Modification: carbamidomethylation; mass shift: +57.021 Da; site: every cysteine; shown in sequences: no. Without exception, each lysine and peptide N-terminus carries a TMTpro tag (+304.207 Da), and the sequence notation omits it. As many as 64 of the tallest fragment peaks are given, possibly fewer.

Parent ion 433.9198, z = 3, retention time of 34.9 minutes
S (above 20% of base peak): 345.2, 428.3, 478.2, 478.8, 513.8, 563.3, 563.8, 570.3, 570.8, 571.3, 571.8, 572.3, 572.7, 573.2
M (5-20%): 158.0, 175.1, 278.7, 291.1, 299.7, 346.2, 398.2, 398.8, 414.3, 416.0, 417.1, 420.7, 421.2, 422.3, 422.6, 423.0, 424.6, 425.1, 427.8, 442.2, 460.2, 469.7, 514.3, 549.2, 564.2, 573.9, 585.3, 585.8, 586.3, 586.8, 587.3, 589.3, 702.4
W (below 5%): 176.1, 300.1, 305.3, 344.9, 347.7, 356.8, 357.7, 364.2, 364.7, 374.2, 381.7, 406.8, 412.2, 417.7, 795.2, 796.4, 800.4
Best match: HRIEDAVR - 0.99
Molecular formula: C49[13C]7H95N17[15N]2O16; Monoisotopic mass: 1298.7380 Da; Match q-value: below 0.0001; Measured neutral mass: 1298.738 Da; Order not fixed by the main ion series: none
Peak identities: y1-NH3+ = 158.0; y1+ = 175.1; b2++ = 299.7; y3+ = 345.2; a1+ = 414.3; b4++ or y7-H2O++ = 420.7; b1+ = 442.2; y4+ = 460.2; b5++ = 478.2; b6++ = 513.8; b7++ = 563.3; a2+ = 570.3; y5+ = 589.3; y6+ = 702.4

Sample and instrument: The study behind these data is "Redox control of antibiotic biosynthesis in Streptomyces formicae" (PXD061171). The sample under study is from Streptomyces formicae. Sample details: material: whole-cell biomass; medium: SFM agar; time: 5 days growth. For digestion, trypsin was used. Precursors were fragmented using CID; instrument: Orbitrap Eclipse. Expect fragment mass errors of up to 0.5 m/z.